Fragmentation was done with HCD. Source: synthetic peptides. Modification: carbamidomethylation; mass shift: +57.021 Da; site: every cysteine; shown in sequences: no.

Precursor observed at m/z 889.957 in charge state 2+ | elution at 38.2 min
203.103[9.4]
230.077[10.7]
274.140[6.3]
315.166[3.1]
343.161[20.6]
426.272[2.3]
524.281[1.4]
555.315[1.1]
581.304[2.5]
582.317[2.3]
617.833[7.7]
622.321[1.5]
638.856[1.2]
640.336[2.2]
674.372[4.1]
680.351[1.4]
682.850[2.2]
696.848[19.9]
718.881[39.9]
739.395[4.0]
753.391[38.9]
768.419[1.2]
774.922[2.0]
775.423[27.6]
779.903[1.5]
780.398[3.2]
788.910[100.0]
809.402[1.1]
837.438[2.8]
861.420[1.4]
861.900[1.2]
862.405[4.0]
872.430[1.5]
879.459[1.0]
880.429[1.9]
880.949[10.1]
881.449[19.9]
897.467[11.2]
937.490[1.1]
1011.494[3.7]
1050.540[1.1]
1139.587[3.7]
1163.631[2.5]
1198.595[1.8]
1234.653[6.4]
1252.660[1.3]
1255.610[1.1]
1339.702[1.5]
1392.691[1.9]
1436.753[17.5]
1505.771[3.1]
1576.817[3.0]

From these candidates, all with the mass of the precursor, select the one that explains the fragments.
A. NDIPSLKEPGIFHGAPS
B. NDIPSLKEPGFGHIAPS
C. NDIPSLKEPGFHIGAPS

B, peptide NDIPSLKEPGFGHIAPS. The counts of b and y ions that match are 19 for A, 23 for B and 21 for C.

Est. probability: 0.99
What each peak is:
y2	203.10
b2	230.08
y3	274.14
a3	315.17
b3	343.16
int PSLK	426.27
y5	524.28
int PSLKE	555.32
y6	581.30
y12-H2O^2	617.83
b6-H2O	622.32
b6	640.34
b13^2	696.85
y14^2	718.88
b14^2	753.39
b7	768.42
y15^2	775.42
b15-H2O^2	779.90
b15-NH3^2	780.40
b15^2	788.91
b16^2	837.44
b8-H2O	879.46
precursor-H2O^2	880.95
precursor-NH3^2	881.45
b8	897.47
y10	1011.49
y11	1139.59
y12-H2O	1234.65
y12	1252.66
y13	1339.70
b13	1392.69
y14	1436.75
b14	1505.77
b15	1576.82